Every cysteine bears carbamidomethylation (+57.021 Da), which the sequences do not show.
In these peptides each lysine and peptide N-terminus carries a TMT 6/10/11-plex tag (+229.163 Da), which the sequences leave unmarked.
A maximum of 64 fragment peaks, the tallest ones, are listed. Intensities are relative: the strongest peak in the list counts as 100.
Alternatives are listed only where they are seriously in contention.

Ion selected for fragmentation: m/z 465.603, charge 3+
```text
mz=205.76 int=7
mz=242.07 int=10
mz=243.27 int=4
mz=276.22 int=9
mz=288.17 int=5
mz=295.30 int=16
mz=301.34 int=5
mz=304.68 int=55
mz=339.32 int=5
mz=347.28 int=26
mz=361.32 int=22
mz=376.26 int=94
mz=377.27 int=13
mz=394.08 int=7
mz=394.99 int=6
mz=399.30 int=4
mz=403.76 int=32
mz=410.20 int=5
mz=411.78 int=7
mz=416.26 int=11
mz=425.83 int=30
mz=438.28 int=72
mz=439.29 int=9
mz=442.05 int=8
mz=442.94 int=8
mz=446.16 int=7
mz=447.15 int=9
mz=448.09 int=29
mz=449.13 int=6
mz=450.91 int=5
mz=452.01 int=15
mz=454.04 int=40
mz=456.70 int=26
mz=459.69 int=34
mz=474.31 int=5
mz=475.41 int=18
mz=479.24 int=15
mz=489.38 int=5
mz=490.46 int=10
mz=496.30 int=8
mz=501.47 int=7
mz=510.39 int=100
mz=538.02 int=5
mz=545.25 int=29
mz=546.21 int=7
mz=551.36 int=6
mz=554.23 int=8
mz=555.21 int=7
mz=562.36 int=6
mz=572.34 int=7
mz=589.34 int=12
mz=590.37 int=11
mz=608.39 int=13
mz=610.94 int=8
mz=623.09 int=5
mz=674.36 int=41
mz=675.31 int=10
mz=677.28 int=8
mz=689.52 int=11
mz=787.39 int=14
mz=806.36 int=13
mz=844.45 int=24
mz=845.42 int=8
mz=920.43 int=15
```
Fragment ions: {"y2 +LR": 288.17, "y3 +Q": 416.26, "y4 +E": 545.25, "y5 +E": 674.36, "y6 +L": 787.39, "y7 +G": 844.45, "y8 2+ +L": 479.24, "b1 +A": 301.34, "b2 +H": 438.28, "b3 +L": 551.36, "b3 2+": 276.22, "b4 +G": 608.39, "b4 2+": 304.68, "b5 2+ +L": 361.32, "b6 2+ +E": 425.83, "b7 2+ +E": 490.46, "b8 2+ +Q": 554.23, "b9 2+ +L": 610.94, "y3-NH3": 399.30, "a2": 410.20, "parent-H2O 3+": 459.69, "b2 iso1": 439.29, "y4 iso1": 546.21, "y5 iso1": 675.31, "y7 iso1": 845.42}
Proposed sequence: AHLGLEEQLR (99%)
Matched intensity: 42%; Bond coverage: 9 of 9; Species: Homo sapiens; Neutral mass: 1393.787 Da; Residues the ladder does not order: none

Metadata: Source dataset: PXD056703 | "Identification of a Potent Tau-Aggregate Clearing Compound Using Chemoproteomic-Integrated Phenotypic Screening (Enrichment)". Source species: Homo sapiens. Chemoproteomic target identification for a tau-aggregate clearing compound: SH-SY5Y cells were treated with photoaffinity/alkyne probe compounds with or without excess competitor compound, and probe-labelled proteins were enriched and quantified by TMT multiplexing. The study aims to find the protein targets (e.g. ER thioredoxin-domain proteins) that mediate tau aggregate clearance. Live SH-SY5Y cells treated with probe (5 µM) ± competitor (25 µM) 30 min; lysis, CuAAC click to biotin-azide, MeOH/CHCl3 precipitation, reduction/alkylation, streptavidin enrichment, on-bead trypsin digestion, TMT labelling, fractionation; Orbitrap Fusion Lumos. Recorded for this sample: strain: SH-SY5Y; material: cell lysate; extract: streptavidin enrichment of probe-labelled proteins. The sample was digested using trypsin. The measurements used Orbitrap Fusion Lumos as the mass spectrometer and CID for fragmentation. The fragment scans are low resolution (about ±0.5 m/z).